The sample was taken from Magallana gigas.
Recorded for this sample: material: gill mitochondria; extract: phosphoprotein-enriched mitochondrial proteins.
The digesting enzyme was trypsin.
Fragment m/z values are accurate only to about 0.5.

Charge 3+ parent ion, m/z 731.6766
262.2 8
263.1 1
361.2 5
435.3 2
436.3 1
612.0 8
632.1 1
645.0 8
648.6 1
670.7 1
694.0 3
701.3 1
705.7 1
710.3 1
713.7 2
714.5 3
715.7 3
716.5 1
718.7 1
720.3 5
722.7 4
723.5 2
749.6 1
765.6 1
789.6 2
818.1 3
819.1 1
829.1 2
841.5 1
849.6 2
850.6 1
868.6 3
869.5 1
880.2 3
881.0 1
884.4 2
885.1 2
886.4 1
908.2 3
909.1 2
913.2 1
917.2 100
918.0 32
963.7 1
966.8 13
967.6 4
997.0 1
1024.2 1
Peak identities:
mz,ion
818.1,y(14) 2+
868.6,y(15) 2+ +T
917.2,y(16) 2+ +P
612.0,y(16) 3+
966.8,y(17) 2+ +V
645.0,y(17) 3+
262.2,b(2) +FN
361.2,b(3) +V
880.2,b(16) 2+
Proposed sequence: FNVPTGFGIHQSM[Oxidation]NPDPYR
Assignment confidence: high, 99%
Could also be: -
Monoisotopic mass: 2192.0109 Da | Error: -1.3 ppm | Bond coverage: 5 of 18 | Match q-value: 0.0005 | Measured neutral mass: 2192.008 Da | Residues whose order the peaks leave open: F1-N2, G6-D16, P17-R19